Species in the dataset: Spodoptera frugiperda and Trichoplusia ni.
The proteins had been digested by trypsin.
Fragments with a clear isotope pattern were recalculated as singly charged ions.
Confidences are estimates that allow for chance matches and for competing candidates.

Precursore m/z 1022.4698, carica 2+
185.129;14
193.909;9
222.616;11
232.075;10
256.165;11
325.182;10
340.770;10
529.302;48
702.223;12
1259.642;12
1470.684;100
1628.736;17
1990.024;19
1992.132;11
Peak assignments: y5 (529.302); y14 (1470.684); y16 (1628.736); b2 (185.129); b3 (256.165); int(AC(+57.02)) (232.075)
Best candidate: LAAC(+57.02)SAPDASSFSSYPSTPK [0.90]
Chemical formula: C88H134N22O32S
Calculated monoisotopic mass: 2042.9255 Da
Precursor mass error: -0.2 ppm
Share of listed intensity explained: 68%
Cleavages seen: 5 of 19
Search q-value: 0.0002
Protein match: non-specific serine/threonine protein kinase (LOC113503141, A0A7E5WKW3)
Position in protein: 1300-1319
Taxon: Trichoplusia ni
Measured neutral mass: 2042.925 Da